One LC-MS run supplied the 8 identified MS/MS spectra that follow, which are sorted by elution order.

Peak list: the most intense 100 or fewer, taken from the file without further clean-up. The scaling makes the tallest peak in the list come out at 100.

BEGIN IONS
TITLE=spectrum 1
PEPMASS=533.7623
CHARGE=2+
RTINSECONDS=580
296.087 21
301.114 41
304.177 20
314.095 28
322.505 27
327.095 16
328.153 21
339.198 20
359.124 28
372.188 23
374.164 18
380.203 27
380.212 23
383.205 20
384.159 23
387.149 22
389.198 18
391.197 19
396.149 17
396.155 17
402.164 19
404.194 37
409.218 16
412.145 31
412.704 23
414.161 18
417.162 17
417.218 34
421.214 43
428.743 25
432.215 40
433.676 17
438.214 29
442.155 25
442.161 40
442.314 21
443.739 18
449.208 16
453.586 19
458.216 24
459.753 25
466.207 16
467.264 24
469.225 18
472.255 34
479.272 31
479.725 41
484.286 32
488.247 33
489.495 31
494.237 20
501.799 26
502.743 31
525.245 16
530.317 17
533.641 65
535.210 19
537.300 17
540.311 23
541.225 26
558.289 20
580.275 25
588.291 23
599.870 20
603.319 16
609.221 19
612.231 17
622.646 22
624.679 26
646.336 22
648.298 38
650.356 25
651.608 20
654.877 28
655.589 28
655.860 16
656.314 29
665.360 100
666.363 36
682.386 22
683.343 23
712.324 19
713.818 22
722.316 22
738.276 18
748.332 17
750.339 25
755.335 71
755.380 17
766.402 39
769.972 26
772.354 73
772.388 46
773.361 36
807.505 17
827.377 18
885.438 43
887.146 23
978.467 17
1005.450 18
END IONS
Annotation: 301.114 (b3); 374.164 (a4); 391.197 (y3-H2O); 402.164 (b4); 432.215 (y8-NH3 2+); 442.155 (b5-NH3); 525.245 (p-NH3 2+); 537.300 (y4); 665.360 (y6); 666.363 (y6 isotope); 755.335 (b8-NH3); 766.402 (y7); 772.354 (b8); 773.361 (b8 isotope); 885.438 (b9)
Putative IDs:
#1 ADNTGAKNLY - 99%

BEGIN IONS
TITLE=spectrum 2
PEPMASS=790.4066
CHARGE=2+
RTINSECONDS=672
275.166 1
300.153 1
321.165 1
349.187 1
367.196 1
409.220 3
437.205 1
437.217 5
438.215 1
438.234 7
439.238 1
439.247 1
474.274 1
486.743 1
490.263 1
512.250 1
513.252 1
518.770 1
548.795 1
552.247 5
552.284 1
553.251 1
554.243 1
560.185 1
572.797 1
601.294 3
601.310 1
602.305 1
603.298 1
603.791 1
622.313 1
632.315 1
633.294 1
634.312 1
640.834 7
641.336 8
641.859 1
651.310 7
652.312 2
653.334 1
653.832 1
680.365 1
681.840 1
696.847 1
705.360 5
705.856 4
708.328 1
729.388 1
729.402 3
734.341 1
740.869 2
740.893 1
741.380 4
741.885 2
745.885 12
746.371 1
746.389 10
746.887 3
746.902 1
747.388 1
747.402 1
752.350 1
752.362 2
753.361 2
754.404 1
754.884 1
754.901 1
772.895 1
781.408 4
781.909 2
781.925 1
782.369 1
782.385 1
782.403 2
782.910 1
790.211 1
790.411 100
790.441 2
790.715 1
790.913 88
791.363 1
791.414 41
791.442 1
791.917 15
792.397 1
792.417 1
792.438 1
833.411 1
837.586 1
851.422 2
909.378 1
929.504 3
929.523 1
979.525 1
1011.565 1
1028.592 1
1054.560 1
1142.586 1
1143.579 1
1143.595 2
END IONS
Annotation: 275.166 (y3); 300.153 (b3); 349.187 (internal-YGK); 409.220 (a4); 437.217 (b4); 438.234 (y4); 439.238 (y4 isotope); 490.263 (b9 2+); 512.250 (internal-KYYG); 552.247 (b5); 553.251 (b5 isotope); 601.294 (y5); 632.315 (y11-NH3 2+); 633.294 (b6-H2O); 640.834 (y11 2+); 641.336 (y11 2+ isotope); 651.310 (b6); 652.312 (b6 isotope); 653.334 (b11 2+); 653.832 (b11 2+ isotope); 681.840 (b12 2+); 696.847 (y12-NH3 2+); 705.360 (y12 2+); 705.856 (y12 2+ isotope); 729.388 (y6); 734.341 (b7-H2O); 740.869 (y13 2+); 745.885 (b13 2+); 746.389 (b13 2+ isotope); 746.887 (b13 2+ 2nd isotope); 747.388 (b13 2+ 3rd isotope); 752.362 (b7); 781.408 (p-H2O 2+); 781.909 (p-H2O 2+ isotope); 790.411 (p 2+); 790.913 (p 2+ isotope); 791.414 (p 2+ 2nd isotope); 791.917 (p 2+ 3rd isotope); 833.411 (b8-H2O); 851.422 (b8); 929.504 (y8); 979.525 (b9); 1011.565 (y9-NH3); 1028.592 (y9); 1142.586 (b10); 1143.595 (y10)
Putative IDs:
#1 VAEHDVTVKYYGKA - 99%

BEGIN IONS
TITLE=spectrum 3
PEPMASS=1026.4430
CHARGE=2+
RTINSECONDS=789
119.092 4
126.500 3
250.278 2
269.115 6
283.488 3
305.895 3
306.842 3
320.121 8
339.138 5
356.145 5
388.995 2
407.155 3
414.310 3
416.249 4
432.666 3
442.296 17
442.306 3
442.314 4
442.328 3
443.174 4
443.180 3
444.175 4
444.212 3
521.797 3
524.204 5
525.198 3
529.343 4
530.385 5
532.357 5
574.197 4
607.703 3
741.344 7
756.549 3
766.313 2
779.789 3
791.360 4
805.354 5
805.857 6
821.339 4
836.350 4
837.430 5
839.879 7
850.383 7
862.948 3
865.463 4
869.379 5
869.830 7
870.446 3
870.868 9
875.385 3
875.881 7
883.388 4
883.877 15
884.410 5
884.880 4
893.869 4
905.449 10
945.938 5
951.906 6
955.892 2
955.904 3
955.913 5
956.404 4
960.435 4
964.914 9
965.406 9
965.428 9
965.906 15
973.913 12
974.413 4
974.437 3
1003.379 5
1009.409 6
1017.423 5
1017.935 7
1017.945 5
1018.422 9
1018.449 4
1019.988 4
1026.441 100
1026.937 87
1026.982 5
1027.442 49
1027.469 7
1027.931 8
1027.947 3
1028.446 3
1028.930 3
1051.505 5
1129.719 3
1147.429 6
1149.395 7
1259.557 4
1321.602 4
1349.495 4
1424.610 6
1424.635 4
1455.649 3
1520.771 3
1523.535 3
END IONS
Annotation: 269.115 (y2); 356.145 (y3); 414.310 (a4); 442.306 (b4); 443.180 (y4); 529.343 (b5); 805.354 (b16 2+); 805.857 (b16 2+ isotope); 839.879 (b17-H2O 2+); 883.388 (b18-H2O 2+); 883.877 (b18-NH3 2+); 905.449 (b9); 964.914 (b19-H2O 2+); 965.428 (b19-NH3 2+); 973.913 (b19 2+); 974.413 (b19 2+ isotope); 1003.379 (y9); 1017.423 (p-H2O 2+); 1017.945 (p-NH3 2+); 1018.449 (p-NH3 2+ isotope); 1026.441 (p 2+); 1026.937 (p 2+ isotope); 1027.442 (p 2+ 2nd isotope); 1027.947 (p 2+ 3rd isotope); 1147.429 (y11); 1349.495 (y13); 1523.535 (y15)
Putative IDs:
#1 SKIISSSSDGSNMEGESSYS - 90%

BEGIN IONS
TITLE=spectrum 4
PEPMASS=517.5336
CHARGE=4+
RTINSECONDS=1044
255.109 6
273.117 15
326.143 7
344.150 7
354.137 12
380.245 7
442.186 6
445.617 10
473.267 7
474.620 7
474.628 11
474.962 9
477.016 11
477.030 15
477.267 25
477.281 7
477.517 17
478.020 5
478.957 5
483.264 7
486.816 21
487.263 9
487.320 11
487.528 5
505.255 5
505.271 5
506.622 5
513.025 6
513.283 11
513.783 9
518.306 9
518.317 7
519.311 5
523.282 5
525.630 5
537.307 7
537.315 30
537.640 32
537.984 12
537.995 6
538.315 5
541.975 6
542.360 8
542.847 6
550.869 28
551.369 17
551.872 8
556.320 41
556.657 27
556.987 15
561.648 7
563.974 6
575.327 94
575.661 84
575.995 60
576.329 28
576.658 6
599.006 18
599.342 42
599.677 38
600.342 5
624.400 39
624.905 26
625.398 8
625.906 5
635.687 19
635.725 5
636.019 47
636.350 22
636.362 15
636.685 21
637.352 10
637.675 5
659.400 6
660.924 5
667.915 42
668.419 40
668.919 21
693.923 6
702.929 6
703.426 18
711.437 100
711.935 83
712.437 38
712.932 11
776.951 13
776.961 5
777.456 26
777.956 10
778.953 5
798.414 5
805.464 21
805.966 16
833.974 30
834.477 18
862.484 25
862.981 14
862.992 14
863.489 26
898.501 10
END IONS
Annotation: 255.109 (b3-H2O); 273.117 (b3); 326.143 (b4-H2O); 344.150 (b4); 445.617 (y11 3+); 474.628 (y12 3+); 474.962 (y12 3+ isotope); 486.816 (y8 2+); 487.320 (y8 2+ isotope); 513.025 (p-H2O 4+); 513.283 (p-NH3 4+); 537.315 (y14 3+); 542.360 (y9-NH3 2+); 550.869 (y9 2+); 551.369 (y9 2+ isotope); 551.872 (y9 2+ 2nd isotope); 556.320 (y15 3+); 556.657 (y15 3+ isotope); 556.987 (y15 3+ 2nd isotope); 575.327 (y16 3+); 575.661 (y16 3+ isotope); 575.995 (y16 3+ 2nd isotope); 576.329 (y16 3+ 3rd isotope); 599.006 (y17 3+); 624.400 (y10 2+); 624.905 (y10 2+ isotope); 659.400 (y11-NH3 2+); 667.915 (y11 2+); 668.419 (y11 2+ isotope); 668.919 (y11 2+ 2nd isotope); 702.929 (y12-NH3 2+); 711.437 (y12 2+); 711.935 (y12 2+ isotope); 712.437 (y12 2+ 2nd isotope); 712.932 (y12 2+ 3rd isotope); 776.951 (y13 2+); 805.464 (y14 2+); 805.966 (y14 2+ isotope); 833.974 (y15 2+); 834.477 (y15 2+ isotope); 862.484 (y16 2+); 862.981 (y16 2+ isotope); 862.992 (y16 2+ isotope); 863.489 (y16 2+ 2nd isotope)
Putative IDs:
#1 GSQAGGGMSSFKTRVKSRIL - 99%

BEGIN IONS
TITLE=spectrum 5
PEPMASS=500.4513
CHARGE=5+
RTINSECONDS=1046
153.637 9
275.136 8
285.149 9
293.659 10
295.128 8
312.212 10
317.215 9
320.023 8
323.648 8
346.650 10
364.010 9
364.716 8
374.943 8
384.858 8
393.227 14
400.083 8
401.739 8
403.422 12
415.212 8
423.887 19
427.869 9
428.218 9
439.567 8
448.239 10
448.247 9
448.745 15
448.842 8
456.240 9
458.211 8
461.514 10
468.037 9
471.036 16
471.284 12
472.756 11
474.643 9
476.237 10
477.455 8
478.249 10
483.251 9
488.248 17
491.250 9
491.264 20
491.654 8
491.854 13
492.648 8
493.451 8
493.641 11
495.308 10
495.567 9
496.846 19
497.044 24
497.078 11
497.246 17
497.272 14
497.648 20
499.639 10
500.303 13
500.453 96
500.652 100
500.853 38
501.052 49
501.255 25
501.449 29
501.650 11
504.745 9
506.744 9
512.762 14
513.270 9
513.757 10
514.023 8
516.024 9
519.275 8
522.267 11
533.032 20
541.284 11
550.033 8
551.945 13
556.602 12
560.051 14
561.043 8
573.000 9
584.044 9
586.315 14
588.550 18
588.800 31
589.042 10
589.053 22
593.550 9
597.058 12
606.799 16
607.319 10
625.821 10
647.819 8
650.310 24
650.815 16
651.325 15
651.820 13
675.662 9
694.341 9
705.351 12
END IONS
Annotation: 285.149 (b4-NH3 2+); 293.659 (b4 2+); 295.128 (y2); 448.247 (y7 2+); 458.211 (b3); 496.846 (p-H2O 5+); 497.044 (p-NH3 5+); 497.246 (p-NH3 5+ isotope); 500.453 (p 5+); 500.652 (p 5+ isotope); 500.853 (p 5+ 2nd isotope); 501.052 (p 5+ 3rd isotope); 512.762 (y8 2+); 586.315 (b4); 606.799 (y10 2+); 650.310 (y11 2+); 650.815 (y11 2+ isotope); 705.351 (y12-H2O 2+)
Putative IDs:
#1 DWRKNIEEKSGMEGRKKMFE - 90%

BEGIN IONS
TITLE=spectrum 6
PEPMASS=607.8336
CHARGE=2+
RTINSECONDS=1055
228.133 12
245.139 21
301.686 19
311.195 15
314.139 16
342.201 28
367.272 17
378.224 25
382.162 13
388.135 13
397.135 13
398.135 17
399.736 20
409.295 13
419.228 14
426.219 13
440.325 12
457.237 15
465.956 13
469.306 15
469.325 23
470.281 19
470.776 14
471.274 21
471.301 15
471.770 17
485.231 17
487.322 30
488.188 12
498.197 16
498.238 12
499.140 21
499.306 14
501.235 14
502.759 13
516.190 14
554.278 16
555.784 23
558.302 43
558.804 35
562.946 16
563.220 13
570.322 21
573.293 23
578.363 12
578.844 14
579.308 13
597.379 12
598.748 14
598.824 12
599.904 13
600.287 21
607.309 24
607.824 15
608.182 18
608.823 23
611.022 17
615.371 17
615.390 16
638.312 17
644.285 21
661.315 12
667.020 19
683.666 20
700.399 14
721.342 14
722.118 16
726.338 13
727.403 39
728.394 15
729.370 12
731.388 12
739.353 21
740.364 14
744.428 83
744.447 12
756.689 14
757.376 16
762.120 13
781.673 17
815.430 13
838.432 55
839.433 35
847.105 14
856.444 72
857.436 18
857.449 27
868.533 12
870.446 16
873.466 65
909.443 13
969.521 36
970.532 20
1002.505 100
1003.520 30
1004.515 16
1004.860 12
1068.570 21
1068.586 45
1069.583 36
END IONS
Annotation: 228.133 (y2-H2O); 342.201 (b3); 388.135 (internal-EEE); 487.322 (y4); 516.190 (internal-EEEQ); 558.302 (y9 2+); 558.804 (y9 2+ isotope); 598.824 (p-H2O 2+); 600.287 (b5); 615.390 (y5); 727.403 (y6-NH3); 744.428 (y6); 838.432 (b7-H2O); 839.433 (b7-H2O isotope); 856.444 (b7); 857.449 (b7 isotope); 873.466 (y7); 969.521 (b8); 970.532 (b8 isotope); 1002.505 (y8); 1068.586 (b9); 1069.583 (b9 isotope)
Putative IDs:
#1 VLEEEQKLVQ - 99%

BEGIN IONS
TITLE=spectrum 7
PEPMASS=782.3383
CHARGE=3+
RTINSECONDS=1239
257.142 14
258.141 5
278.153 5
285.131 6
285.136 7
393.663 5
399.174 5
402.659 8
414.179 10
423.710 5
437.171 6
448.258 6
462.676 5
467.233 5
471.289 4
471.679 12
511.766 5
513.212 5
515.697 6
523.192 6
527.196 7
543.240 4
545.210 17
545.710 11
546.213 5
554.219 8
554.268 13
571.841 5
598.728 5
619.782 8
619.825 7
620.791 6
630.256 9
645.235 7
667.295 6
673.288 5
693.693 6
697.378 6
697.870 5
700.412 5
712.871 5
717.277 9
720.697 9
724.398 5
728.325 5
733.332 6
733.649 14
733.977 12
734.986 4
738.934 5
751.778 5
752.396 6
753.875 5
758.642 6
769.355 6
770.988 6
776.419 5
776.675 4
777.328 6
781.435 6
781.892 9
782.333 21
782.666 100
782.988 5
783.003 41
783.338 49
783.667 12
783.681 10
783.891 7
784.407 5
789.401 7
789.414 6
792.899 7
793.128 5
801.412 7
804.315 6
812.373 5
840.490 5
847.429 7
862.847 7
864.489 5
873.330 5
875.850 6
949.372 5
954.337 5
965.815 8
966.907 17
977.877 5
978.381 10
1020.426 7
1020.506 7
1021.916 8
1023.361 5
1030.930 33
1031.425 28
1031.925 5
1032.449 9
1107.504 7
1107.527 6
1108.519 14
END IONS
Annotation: 257.142 (a2); 278.153 (y2); 285.136 (b2); 393.663 (b7-H2O 2+); 402.659 (b7 2+); 414.179 (b3); 423.710 (y8 2+); 437.171 (b8-H2O 2+); 448.258 (y4); 467.233 (y9 2+); 545.210 (b10-H2O 2+); 545.710 (b10-H2O 2+ isotope); 546.213 (b10-H2O 2+ 2nd isotope); 554.219 (b10 2+); 554.268 (y11 2+); 619.782 (y12 2+); 630.256 (b5); 717.277 (b6); 782.333 (p 3+); 789.414 (y7); 804.315 (b7); 873.330 (b8-H2O); 875.850 (b17 2+); 949.372 (b18 2+); 977.877 (b19 2+); 978.381 (b9); 1020.506 (y10); 1021.916 (y20-H2O 2+); 1030.930 (y20 2+); 1031.425 (y20 2+ isotope); 1031.925 (y20 2+ 2nd isotope); 1107.527 (y11)
Putative IDs:
#1 FHEESSSSSEMSSSGGHFGLKM - 99%

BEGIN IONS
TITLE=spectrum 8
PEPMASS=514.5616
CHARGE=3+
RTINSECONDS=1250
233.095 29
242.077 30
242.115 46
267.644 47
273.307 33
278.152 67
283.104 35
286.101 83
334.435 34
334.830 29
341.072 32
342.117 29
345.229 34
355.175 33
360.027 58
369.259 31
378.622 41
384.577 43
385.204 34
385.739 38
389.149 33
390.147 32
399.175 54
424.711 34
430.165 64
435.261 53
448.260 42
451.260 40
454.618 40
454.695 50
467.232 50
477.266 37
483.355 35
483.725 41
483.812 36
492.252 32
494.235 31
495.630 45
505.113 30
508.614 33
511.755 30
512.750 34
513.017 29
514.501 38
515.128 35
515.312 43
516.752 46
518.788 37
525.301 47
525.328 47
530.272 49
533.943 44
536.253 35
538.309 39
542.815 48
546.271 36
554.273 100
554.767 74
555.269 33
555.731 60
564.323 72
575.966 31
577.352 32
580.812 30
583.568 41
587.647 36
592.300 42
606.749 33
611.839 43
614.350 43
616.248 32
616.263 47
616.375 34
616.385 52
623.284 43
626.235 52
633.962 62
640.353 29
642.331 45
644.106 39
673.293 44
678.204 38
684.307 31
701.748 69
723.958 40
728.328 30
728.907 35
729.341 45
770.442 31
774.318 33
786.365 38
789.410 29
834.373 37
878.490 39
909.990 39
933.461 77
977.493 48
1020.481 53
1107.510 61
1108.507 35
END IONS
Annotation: 278.152 (y2); 286.101 (b3-H2O); 448.260 (y4); 467.232 (y9 2+); 554.273 (y11 2+); 684.307 (y13 2+); 789.410 (y7); 933.461 (y9); 1020.481 (y10); 1107.510 (y11); 1108.507 (y11 isotope)
Putative IDs:
#1 SSEMSSSGGHFGLKM - 90%

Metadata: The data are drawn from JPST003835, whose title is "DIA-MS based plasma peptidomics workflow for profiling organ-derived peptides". organism=Mus musculus. Endogenous peptide extraction from mouse plasma (6 µL equivalent) and organs (400 µg equivalent); timsTOF HT LC-MS with DDA and DIA acquisition; some liver DDA runs compare precursor charge ranges 1-5 and 2-5. Recorded for this sample: material: muscle; extract: endogenous peptide extract. There was no protease digestion in this experiment. Instrument = timsTOF HT.